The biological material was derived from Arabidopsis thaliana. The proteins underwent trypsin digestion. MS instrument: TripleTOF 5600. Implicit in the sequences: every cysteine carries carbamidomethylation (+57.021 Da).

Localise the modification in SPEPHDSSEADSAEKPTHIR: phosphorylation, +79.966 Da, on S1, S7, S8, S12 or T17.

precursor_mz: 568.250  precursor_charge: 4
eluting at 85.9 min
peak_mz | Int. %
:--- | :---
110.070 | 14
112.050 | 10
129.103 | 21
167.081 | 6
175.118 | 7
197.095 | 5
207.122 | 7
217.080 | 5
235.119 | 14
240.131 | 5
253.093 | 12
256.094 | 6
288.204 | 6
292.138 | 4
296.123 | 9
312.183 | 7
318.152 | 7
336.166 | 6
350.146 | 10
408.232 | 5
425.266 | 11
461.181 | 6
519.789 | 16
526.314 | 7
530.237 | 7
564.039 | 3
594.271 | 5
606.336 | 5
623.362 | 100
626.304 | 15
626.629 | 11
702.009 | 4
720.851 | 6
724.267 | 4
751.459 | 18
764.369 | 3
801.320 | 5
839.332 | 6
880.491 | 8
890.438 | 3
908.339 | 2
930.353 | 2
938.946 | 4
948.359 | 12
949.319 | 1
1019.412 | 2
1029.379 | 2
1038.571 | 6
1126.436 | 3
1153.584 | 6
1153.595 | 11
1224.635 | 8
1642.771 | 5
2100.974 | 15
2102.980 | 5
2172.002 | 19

S[Phospho]PEPHDSSEADSAEKPTHIR, with S1 as the site. With the modification on S1 there is a fit to y(17) 3+ at 626.304, y(15) at 1642.771 and y(19) at 2102.980; with it on S7 there is not. Take y(17) 3+ at 626.304, y(13) 2+ at 720.851 and y(15) at 1642.771: this evidence fits S1 and not S8. S1 accounts for y(9) 2+ at 519.789, y(17) 3+ at 626.304 and y(10) at 1153.595, which S12 cannot do.

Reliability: 99%
Marked peaks: 110.07: immonium H, 167.08: b(2)-H3PO4, 175.12: y(1), 207.12: internal PH-CO, 217.08: internal SE, 235.12: internal PH, 253.09: internal HD, 288.20: y(2), 296.12: b(3)-H3PO4, 312.18: y(5) 2+, 336.17: internal PTH, 350.15: internal PHD, 408.23: y(3)-NH3, 425.27: y(3), 519.79: y(9) 2+, 526.31: y(4), 530.24: b(5)-H3PO4, 606.34: y(5)-NH3, 623.36: y(5), 626.30: y(17) 3+, 720.85: y(13) 2+, 751.46: y(6), 764.37: y(14) 2+, 880.49: y(7), 938.95: y(17) 2+, 948.36: b(9)-H3PO4, 1019.41: b(10)-H3PO4, 1038.57: y(9), 1153.60: y(10), 1224.64: y(11), 1642.77: y(15), 2102.98: y(19)